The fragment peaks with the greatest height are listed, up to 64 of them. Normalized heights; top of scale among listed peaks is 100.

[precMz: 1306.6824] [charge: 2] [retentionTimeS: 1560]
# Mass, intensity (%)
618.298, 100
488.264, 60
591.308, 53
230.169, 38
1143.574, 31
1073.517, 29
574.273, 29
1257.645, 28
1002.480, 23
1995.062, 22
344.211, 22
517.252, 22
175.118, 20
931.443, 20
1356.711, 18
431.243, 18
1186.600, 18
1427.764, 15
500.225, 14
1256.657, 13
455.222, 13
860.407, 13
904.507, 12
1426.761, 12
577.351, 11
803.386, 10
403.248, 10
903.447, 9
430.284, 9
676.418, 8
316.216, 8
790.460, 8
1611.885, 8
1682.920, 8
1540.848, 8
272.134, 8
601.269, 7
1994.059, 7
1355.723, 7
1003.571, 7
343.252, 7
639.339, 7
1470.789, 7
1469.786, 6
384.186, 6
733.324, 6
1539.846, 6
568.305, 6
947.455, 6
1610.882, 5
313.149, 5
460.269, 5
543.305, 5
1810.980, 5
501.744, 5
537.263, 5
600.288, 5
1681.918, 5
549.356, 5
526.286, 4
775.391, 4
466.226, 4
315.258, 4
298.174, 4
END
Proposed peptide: (+229.16)-NSGMPSGAAAIAVLPVTLDTPMNR, 0.99
Mods: a TMT 6/10/11-plex tag on the N-terminus
Molecular formula: C109[13C]4H191N30[15N]O35S2
Matched intensity: 79%
Bonds covered: 18 of 23
Observed mass: 2611.350 Da
Marked peaks:
618.298	y5
488.264	b3
230.169	cleaved tag
1143.574	y10
1073.517	b10
1257.645	b12
1002.480	b9
1995.062	b19
344.211	b1
517.252	y4
175.118	y1
931.443	b8
1356.711	b13
431.243	b2
1186.600	b11
1427.764	y13 iso1
500.225	y4-NH3
1256.657	y11
455.222	internal PSGAAA
860.407	b7
1426.761	y13
803.386	b6
403.248	a2
903.447	a8
316.216	a1
1611.885	y15 iso1
1682.920	y16 iso1
1540.848	y14 iso1
272.134	y2-NH3
601.269	y5-NH3
1994.059	y20
1355.723	y12
1470.789	b14 iso1
1469.786	b14
384.186	internal PSGAA
733.324	y6
1539.846	y14
947.455	y8
1610.882	y15
313.149	internal PSGA
460.269	a3
600.288	y5-H2O
1681.918	y16
526.286	internal PVTLD
775.391	a6
298.174	internal PVT

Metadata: The enzyme used for digestion was trypsin. Tandem mass spectra were obtained by HCD.